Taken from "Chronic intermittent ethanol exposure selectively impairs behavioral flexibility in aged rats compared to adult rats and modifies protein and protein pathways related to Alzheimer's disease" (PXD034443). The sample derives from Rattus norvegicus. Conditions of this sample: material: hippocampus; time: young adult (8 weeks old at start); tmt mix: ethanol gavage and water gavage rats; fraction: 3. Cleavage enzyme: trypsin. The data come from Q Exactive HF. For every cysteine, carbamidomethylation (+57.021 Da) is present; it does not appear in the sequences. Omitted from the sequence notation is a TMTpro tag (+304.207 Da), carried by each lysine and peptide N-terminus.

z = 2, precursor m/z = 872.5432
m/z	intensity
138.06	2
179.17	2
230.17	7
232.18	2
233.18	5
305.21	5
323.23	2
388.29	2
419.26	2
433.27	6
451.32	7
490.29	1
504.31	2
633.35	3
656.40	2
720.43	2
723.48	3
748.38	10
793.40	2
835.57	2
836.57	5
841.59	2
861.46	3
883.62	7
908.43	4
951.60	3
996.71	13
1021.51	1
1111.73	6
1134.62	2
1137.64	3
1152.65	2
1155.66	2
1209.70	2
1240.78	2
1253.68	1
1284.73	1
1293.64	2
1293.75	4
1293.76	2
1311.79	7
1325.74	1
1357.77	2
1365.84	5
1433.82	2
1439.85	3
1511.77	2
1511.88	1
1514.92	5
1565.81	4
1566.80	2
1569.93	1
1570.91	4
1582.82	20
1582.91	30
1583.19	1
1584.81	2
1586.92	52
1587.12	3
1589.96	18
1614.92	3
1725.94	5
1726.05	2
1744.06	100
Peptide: QAEDIKK
Est. probability: 0.99
Molecular formula: C59[13C]21H137N13[15N]6O22
Share of listed intensity explained: 16%
Bond coverage: 6 of 6
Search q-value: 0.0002
Source protein: calcium/calmodulin-dependent protein kinase (Camk1d, A6JLY7)
Position in protein: 15-21
Observed mass: 1743.072 Da
Order not fixed by the main ion series: none
What each peak is:
m/z 305.21: tag ion
m/z 433.27: b1
m/z 451.32: y1
m/z 504.31: b2
m/z 633.35: b3
m/z 748.38: b4
m/z 861.46: b5
m/z 883.62: y2
m/z 996.71: y3
m/z 1111.73: y4
m/z 1240.78: y5
m/z 1293.76: b6